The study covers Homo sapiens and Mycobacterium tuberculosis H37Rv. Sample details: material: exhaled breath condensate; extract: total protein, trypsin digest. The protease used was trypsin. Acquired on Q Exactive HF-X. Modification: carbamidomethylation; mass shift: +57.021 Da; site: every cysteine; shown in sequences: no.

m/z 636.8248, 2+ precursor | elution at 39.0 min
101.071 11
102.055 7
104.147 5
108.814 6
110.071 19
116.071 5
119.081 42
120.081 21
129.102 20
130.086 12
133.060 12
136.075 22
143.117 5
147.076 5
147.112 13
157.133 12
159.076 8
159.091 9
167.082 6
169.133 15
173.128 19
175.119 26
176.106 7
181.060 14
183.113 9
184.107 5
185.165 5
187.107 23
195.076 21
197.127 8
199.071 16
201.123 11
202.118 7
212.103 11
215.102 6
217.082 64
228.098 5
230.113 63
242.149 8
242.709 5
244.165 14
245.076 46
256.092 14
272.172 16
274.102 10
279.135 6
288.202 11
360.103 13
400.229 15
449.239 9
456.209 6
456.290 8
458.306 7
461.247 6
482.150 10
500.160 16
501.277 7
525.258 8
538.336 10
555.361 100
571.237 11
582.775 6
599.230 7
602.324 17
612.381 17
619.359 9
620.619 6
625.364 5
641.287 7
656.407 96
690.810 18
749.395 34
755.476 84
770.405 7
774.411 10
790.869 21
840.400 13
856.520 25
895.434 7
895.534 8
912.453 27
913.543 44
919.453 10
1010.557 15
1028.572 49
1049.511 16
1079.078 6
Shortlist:
* DEDGTVTPGILR (very strong, 99%)
Modified residues: none
Matched intensity: 47%
Cleavages seen: 9 of 11
Protein match: 2-oxoadipate dioxygenase/decarboxylase (Rv3292, P9WL01)
Residues: 280-291
Order not fixed by the main ion series: D1-E2, G9-I10
Peak assignments: y5 at 555.361 | y6 at 656.407 | y7 at 755.476 | a2 at 217.082 | y10 at 1028.572 | b2 at 245.076 | y9 at 913.543 | y1 at 175.119 | y8 at 856.520 | internal TV-CO at 173.128 | b5-H2O at 500.160 | y10-H2O at 1010.557 | internal DGT-H2O at 256.092 | b3 at 360.103 | internal TV at 201.123 | y2 at 288.202 | y5-NH3 at 538.336 | internal DGT at 274.102 | internal TV-H2O at 183.113 | y9-H2O at 895.534 | internal GT at 159.076 | imm. E at 102.055 | b6-H2O at 599.230 | y4 at 458.306
Likely co-fragmented peptide: TQVSIDTDHYFTTPGAR, 3+, precursor 636.97. Ions: b2 at 230.113 | y4 at 400.229 | y5 at 501.277 | y6 at 602.324 | y7 at 749.395 | y8 at 912.453 | y9 at 1049.511